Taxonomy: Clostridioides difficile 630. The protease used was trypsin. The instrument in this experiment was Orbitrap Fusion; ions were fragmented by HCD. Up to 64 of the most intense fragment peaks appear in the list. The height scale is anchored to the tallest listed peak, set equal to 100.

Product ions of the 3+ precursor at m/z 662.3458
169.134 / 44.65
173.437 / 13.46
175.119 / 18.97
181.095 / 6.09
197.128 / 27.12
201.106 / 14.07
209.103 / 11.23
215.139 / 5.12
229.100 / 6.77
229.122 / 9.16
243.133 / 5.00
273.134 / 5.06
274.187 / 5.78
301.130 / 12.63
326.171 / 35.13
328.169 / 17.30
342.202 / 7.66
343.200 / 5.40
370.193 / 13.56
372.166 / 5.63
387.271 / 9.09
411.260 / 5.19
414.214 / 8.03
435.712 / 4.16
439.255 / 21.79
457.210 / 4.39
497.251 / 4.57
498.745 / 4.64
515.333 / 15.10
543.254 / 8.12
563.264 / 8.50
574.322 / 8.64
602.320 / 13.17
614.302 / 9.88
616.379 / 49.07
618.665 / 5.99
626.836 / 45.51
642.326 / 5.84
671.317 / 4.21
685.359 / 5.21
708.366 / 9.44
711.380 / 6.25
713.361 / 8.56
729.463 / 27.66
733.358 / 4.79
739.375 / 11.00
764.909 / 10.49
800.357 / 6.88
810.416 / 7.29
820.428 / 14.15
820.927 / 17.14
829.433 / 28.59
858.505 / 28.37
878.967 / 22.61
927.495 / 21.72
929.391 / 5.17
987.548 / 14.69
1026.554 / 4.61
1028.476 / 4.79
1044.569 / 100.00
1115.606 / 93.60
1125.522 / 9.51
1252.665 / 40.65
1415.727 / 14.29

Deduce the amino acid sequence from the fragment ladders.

Given a precursor m/z of 662.3458 and a charge of 3+, the neutral mass equals 1984.016 Da.

The y series goes from the C-terminus, and its starting value is water plus a proton (19.018):
y1 175.119: +156.101 = R
y2 274.187: +99.068 = V
y3 387.271: +113.084 = L/I
y4 515.333: +128.062 = Q
y5 616.379: +101.046 = T
y6 729.463: +113.084 = L/I
y7 858.505: +129.042 = E
y8 987.548: +129.043 = E
y9 1044.569: +57.021 = G
y10 1115.606: +71.037 = A
y11 1252.665: +137.059 = H
y12 1415.727: +163.062 = Y
Whole peptide (MH+) minus the last y ion: 569.30 = a gap, not read here

b ions read from the N-terminal end; the starting point is a proton (1.007):
b2 229.100: +228.093 = a gap that fits D + L/I, or E + V, or M + P, or N + N (order open)
b3 328.169: +99.069 = V
b4 457.210: +129.041 = E
b6 733.358: +276.148 = a gap that fits L/I + Y (order open)

Joining the ladders at b 457.210 and y 1415.727: 113.09 = L/I

Combined: [228.093 Da]VELYHAGEELTQLVR. These steps give only the mass of each gap. L stands for leucine or isoleucine, which have the same mass.

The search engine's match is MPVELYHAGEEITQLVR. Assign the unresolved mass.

228.093 = MP (calculated 228.093)
The whole peptide comes to 1984.009 Da, against 1984.016 measured.

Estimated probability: 99%
Explained peaks: 169.134 (int(PV-28)), 175.119 (y1), 197.128 (int(PV)), 201.106 (a2), 209.103 (int(HA)), 215.139 (int(IT)), 229.100 (b2), 243.133 (int(EL)), 273.134 (int(YH-28)), 274.187 (y2), 301.130 (int(YH)), 326.171 (int(PVE)), 328.169 (b3), 342.202 (int(VEL)), 343.200 (int(ITQ)), 372.166 (int(YHA)), 387.271 (y3), 414.214 (int(LYH)), 435.712 (b7^2+), 439.255 (int(PVEL)), 457.210 (b4), 515.333 (y4), 543.254 (int(ELYH)), 602.320 (int(PVELY)), 616.379 (y5), 618.665 (y16^3+), 626.836 (y11^2+), 708.366 (y12^2+), 729.463 (y6), 733.358 (b6), 739.375 (int(PVELYH)), 764.909 (y13^2+), 820.428 (y14-18^2+), 820.927 (y14-18^2+ isotope), 829.433 (y14^2+), 858.505 (y7), 878.967 (y15^2+), 927.495 (y16^2+), 987.548 (y8), 1026.554 (y9-18), 1044.569 (y9), 1115.606 (y10), 1252.665 (y11), 1415.727 (y12)